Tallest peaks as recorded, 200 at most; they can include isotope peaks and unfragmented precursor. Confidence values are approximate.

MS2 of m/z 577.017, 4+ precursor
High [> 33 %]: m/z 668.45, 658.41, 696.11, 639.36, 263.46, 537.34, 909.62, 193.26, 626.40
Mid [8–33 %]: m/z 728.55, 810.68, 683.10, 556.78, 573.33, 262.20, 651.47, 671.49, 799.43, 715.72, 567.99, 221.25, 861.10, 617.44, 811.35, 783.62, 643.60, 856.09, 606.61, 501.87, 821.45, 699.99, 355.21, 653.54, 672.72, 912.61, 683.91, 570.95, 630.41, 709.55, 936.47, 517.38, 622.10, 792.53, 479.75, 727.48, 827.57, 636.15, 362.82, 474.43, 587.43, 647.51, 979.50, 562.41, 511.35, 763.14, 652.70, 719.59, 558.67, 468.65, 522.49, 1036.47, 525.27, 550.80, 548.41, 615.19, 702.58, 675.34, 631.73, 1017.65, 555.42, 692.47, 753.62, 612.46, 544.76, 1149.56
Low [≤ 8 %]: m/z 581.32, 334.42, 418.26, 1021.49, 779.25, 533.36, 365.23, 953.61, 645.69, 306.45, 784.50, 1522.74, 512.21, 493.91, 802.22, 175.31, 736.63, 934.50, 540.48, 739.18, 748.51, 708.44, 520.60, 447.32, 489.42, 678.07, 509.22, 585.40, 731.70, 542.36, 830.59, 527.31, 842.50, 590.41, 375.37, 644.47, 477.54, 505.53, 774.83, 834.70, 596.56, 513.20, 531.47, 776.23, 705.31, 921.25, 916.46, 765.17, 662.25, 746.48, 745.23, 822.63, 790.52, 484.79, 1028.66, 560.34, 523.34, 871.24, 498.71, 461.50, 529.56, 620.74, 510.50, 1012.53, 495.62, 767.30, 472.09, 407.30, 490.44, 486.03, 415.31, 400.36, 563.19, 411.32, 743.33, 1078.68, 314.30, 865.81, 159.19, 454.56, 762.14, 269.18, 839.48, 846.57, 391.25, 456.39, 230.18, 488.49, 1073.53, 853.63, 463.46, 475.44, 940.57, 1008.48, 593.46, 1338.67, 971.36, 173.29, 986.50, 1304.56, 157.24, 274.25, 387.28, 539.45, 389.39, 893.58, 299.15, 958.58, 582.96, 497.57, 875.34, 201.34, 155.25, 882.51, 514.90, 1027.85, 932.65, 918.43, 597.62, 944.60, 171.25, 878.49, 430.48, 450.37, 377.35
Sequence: GYLGPPHQGPPMHHMPGHDSR [near certain, 99%]
PTMs: none; Theoretical neutral mass: 2304.0429 Da; Explained intensity: 34%; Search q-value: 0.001; Neutral mass: 2304.039 Da; Residues the ladder does not order: G1-Y2, P10-M12, P16-H18
Peak labels: 175.31 [y1+], 193.26 [a2+], 221.25 [b2+], 262.20 [y2+], 377.35 [y3+], 391.25 [b4+], 537.34 [y9++], 585.40 [b6+], 639.36 [y17+++], 651.47 [y11++ or y6-NH3+], 658.41 [y18+++], 668.45 [y6+], 696.11 [y19+++], 699.99 [y12++], 728.55 [y13++], 792.53 [y14++], 799.43 [y7+], 810.68 [b15-H2O++], 861.10 [y15++], 909.62 [y16++], 936.47 [y8+], 1073.53 [y9+]

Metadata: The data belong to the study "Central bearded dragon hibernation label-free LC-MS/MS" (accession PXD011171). Organism: Pogona vitticeps. Proteins were digested with trypsin. Tandem mass spectra were obtained on Orbitrap Fusion Lumos. MS2 resolution: low (0.5 m/z tolerance).